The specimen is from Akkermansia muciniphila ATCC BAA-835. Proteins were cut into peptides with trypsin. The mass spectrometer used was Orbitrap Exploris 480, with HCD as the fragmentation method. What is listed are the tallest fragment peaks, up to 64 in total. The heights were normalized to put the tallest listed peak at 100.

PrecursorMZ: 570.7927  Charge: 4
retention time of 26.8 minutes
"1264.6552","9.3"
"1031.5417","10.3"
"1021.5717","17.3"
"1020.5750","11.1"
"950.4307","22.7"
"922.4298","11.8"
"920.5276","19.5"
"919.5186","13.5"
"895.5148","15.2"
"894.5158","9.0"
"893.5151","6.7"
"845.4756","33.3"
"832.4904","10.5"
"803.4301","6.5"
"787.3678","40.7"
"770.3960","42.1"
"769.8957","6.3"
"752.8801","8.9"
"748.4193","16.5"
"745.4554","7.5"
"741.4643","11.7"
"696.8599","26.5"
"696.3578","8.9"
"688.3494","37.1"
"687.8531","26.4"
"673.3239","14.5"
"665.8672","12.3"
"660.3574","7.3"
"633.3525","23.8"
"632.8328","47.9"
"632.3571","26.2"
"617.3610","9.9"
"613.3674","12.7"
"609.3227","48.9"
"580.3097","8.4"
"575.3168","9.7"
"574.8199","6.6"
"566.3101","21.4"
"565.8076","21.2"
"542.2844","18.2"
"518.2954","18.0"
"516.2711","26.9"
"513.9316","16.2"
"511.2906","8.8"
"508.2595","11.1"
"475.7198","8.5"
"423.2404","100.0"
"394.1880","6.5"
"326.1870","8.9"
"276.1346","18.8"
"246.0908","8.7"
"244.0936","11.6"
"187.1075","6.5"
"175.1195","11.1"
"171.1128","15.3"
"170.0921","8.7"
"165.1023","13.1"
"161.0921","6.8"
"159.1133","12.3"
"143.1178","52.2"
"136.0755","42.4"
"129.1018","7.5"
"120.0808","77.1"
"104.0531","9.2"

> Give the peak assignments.
423.2404 y8++, 609.3227 y12++, 136.0755 immonium Y, 787.3678 b7, 845.4756 y8, 516.2711 y10++, 950.4307 b8, 566.3101 y11++ M+1, 565.8076 y11++, 542.2844 b5, 748.4193 y7, 673.3239 b6, 665.8672 y13++, 175.1195 y1, 1031.5417 y10, 104.0531 immonium M, 326.1870 y6++, 170.0921 b4-NH3++, 475.7198 b8++, 394.1880 b7++

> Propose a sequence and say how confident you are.
1) RAGAWMNYLSVGEPPHGGKPR, 99%
Probably co-isolated: GLFQDQTSSLSEIKR, charge 3, m/z 570.30; its peaks: 171.1128 b2, 745.4554 y6, 832.4904 y7, 919.5186 y8, 1020.5750 y9